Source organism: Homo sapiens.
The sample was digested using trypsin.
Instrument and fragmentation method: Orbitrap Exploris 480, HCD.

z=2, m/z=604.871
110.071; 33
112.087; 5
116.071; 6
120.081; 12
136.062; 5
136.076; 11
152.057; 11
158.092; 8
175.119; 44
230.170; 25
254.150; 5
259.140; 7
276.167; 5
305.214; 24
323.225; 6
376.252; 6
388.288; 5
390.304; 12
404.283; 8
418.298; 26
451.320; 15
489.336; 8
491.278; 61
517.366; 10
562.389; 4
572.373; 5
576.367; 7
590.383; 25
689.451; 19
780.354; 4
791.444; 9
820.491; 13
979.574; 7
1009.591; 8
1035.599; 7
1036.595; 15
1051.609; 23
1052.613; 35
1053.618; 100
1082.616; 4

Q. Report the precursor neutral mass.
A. Neutral mass = 2 × (m/z − 1.00728) = 1207.727 Da.

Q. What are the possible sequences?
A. (+304.21)-LATVMLTR
Reliability: very strong, 99%

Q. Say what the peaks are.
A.
| m/z | ion |
|---|---|
| 112.087 | R-NH3 immonium |
| 158.092 | y1-NH3 |
| 175.119 | y1 |
| 259.140 | y2-NH3 |
| 276.167 | y2 |
| 305.214 | tag ion |
| 390.304 | a1 |
| 418.298 | b1 |
| 489.336 | b2 |
| 562.389 | a3 |
| 572.373 | b3-H2O |
| 590.383 | b3 |
| 689.451 | b4 |
| 791.444 | y7 |
| 820.491 | b5 |

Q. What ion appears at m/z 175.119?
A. The m/z 175.119 peak is y1, meaning the last residue (R), charge 1+.

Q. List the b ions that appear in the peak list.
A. b1, b2, b3, b4 and b5.

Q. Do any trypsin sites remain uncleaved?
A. No, none.

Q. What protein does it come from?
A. NBAS subunit of NRZ tethering complex (NBAS, A2RRP1), residues 2200 to 2207.